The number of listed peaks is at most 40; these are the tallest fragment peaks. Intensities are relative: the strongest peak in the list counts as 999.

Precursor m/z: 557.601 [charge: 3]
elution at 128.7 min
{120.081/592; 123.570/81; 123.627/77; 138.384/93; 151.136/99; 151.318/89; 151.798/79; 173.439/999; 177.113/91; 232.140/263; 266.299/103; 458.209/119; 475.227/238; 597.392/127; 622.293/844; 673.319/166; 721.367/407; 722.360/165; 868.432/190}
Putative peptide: VQLSDEMFVFQDGR
Probability correct: 90%
Chemical formula: C73H111N19O24S | Share of listed intensity explained: 53% | Cleavages seen: 5 of 13 | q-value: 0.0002 | Protein's organism: Mus musculus | Neutral mass: 1669.781 Da | Residues the ladder does not order: V1-M7, Q11-D12, G13-R14
Annotated peaks:
* 120.081 = F immonium
* 232.140 = y2
* 475.227 = y4
* 622.293 = y5
* 721.367 = y6
* 868.432 = y7

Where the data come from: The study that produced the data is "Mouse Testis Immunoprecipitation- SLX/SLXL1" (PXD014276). Origin (species): Mus musculus. Sample conditions: material: testis lysate; treatment: SLX/SLXL1 antibody immunoprecipitation. The protein sample was treated with trypsin for digestion. The peptide ions were fragmented by HCD.